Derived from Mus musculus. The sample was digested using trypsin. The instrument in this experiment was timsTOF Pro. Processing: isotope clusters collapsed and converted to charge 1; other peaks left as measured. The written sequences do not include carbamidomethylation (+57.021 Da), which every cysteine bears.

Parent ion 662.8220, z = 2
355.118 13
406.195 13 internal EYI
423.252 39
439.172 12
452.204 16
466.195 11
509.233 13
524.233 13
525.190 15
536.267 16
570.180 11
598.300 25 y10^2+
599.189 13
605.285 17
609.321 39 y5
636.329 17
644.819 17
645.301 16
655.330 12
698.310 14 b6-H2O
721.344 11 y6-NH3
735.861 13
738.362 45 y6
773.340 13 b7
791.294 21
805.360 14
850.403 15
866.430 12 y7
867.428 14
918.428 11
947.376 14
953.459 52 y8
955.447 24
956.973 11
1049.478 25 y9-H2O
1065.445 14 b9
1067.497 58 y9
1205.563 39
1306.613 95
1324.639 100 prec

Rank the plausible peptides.
EKNSQEGEYIK (prob. 99%)

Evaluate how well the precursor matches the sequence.
The expected m/z is 662.8226, making the error -0.9 ppm.

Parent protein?
Echinoderm microtubule-associated protein-like 4 (Eml4, Q3UMY5), residues 229 to 239.

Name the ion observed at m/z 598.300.
m/z 598.300 is y10^2+: the last 10 residues (KNSQEGEYIK), charge 2+.

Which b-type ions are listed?
b7 and b9.